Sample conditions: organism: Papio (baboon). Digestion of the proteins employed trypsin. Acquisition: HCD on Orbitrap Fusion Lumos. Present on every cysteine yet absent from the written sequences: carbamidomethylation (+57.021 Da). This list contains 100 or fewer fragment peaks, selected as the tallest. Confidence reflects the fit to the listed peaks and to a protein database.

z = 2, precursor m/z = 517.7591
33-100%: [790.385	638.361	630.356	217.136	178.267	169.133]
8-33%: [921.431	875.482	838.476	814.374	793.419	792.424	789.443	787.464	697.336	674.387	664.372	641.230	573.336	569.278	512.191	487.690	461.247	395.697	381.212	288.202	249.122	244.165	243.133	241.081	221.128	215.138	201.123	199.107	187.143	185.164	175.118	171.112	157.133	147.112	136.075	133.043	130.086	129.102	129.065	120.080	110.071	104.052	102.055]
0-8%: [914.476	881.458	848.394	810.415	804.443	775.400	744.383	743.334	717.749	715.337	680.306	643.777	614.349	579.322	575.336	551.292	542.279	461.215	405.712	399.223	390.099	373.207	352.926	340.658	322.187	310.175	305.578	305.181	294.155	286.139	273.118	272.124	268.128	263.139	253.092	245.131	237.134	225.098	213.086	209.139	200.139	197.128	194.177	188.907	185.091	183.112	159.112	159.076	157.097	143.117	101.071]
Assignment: LMCGGVEIR - very strong, 99%
Modified residues: only the fixed ones
Precursor mass error: -1.2 ppm
Matched intensity: 28%
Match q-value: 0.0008
Source protein: Synaptojanin-1 (SYNJ1, A0A096NBU6)
Protein positions: 221-229
Precursor neutral mass: 1033.504 Da
Order not shown by the fragments: G5-E7
Ion assignments:
- immonium E, 102.055
- immonium M, 104.052
- immonium C(cam), 133.043
- y1, 175.118
- a2, 217.136
- b2, 245.131
- internal GVE-H2O, 268.128
- internal GVE, 286.139
- y2, 288.202
- y7 2+, 395.697
- internal GVEI, 399.223
- y8 2+, 461.215
- y5, 573.336
- y6, 630.356
- y7, 790.385
- y8, 921.431